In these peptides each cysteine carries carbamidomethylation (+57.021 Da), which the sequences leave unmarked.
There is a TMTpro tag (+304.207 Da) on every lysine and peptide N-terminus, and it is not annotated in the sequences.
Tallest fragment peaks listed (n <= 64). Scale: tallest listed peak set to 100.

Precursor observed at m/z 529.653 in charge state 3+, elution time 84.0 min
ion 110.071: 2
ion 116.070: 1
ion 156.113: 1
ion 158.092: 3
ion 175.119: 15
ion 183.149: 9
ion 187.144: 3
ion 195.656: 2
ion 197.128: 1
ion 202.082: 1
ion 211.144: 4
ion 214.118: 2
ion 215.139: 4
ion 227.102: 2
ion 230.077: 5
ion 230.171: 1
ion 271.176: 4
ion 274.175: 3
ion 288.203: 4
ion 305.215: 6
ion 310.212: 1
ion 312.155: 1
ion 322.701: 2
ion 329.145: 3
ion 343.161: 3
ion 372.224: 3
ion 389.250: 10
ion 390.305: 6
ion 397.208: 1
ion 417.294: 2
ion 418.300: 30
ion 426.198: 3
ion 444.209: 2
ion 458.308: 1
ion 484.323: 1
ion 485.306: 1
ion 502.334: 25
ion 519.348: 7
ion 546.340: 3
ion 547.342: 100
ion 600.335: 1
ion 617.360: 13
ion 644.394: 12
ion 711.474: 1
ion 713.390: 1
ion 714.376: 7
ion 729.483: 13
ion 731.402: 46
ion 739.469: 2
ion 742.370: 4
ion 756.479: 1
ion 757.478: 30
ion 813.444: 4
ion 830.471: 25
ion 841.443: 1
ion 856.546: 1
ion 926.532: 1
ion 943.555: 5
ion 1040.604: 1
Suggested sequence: LEPLVNDLTLR (confidence 99%)
Modifications: only the fixed ones
Theoretical neutral mass: 1585.9364 Da
Matched intensity: 93%
Backbone bonds with an ion: 10 of 10
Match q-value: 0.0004
Protein: Inhibitor of nuclear factor kappa-B kinase-interacting protein (IKBIP, Q70UQ0)
Residues: 294-304
Protein's organism: Homo sapiens
Residues whose order the peaks leave open: none
Labelled peaks: 158.092 is y1-NH3; 175.119 is y1; 183.149 is int PL-CO; 187.144 is int LT-CO; 197.128 is int LT-H2O; 202.082 is int ND-CO; 211.144 is int PL; 214.118 is int VN; 215.139 is int LT; 227.102 is int EP; 230.077 is int ND; 271.176 is y2-NH3; 288.203 is y2; 305.215 is whole tag; 310.212 is int PLV; 329.145 is int VND; 343.161 is int NDL; 372.224 is y3-NH3; 389.250 is y3; 390.305 is a1; 418.300 is b1; 444.209 is int NDLT; 484.323 is y4-H2O; 485.306 is y4-NH3; 502.334 is y4; 519.348 is a2; 547.342 is b2; 600.335 is y5-NH3; 617.360 is y5; 644.394 is b3; 713.390 is y6-H2O; 714.376 is y6-NH3; 729.483 is a4; 731.402 is y6; 739.469 is b4-H2O; 757.478 is b4; 813.444 is y7-NH3; 830.471 is y7; 856.546 is b5; 926.532 is y8-NH3; 943.555 is y8; 1040.604 is y9

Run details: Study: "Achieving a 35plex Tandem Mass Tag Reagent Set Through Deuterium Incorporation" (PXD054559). Sample organism: Homo sapiens. Sample details: material: cells. Cleavage enzyme: trypsin. Frag. method: HCD.